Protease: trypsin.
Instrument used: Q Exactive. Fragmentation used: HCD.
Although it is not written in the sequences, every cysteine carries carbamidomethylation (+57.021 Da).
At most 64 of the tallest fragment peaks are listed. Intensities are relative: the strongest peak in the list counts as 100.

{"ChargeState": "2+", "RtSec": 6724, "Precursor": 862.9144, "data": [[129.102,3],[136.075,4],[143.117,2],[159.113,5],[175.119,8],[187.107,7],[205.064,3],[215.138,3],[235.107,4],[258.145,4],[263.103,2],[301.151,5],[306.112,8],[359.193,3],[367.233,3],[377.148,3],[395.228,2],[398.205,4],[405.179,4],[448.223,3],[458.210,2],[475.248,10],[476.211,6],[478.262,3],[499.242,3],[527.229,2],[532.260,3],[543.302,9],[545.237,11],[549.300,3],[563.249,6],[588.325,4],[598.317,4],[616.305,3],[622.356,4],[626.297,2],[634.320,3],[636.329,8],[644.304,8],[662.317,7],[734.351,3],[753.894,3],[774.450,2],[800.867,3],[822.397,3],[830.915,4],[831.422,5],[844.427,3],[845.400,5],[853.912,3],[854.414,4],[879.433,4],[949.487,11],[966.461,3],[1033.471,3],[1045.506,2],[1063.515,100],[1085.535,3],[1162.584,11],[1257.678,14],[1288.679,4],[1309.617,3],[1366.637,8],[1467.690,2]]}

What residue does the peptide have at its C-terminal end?
Arginine (R).

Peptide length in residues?
Length: 17 residues.

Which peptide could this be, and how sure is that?
SVATGM(ox)VPSGWSATTTR
Confidence in the match: 99%

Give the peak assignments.
- a2, 159.113
- y1, 175.119
- b2, 187.107
- internal-GM(ox), 205.064
- b3, 258.145
- internal-TGM(ox), 306.112
- b4, 359.193
- internal-ATGM(ox), 377.148
- b5-H2O, 398.205
- internal-TGM(ox)V, 405.179
- y4, 478.262
- y10(2+), 532.260
- b6-H2O, 545.237
- y5, 549.300
- b6, 563.249
- b7-CH4SO, 598.317
- a7, 634.320
- y6, 636.329
- b7-H2O, 644.304
- b7, 662.317
- y14(2+), 734.351
- p-CH4SO(2+), 830.915
- p-CH4SO(2+) iso1, 831.422
- p-H2O(2+), 853.912
- p-NH3(2+), 854.414
- y8, 879.433
- y9, 966.461
- y10-H2O, 1045.506
- y10, 1063.515
- y11, 1162.584
- y12, 1309.617
- y13, 1366.637
- y14, 1467.690

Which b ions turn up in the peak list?
b2, b3, b4, b6 and b7.

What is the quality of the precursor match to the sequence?
From the calculated m/z, 862.9172, an error of -3.3 ppm follows.

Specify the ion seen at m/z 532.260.
Assignment for m/z 532.260: y10(2+), i.e. the last 10 residues (PSGWSATTTR), charge 2+.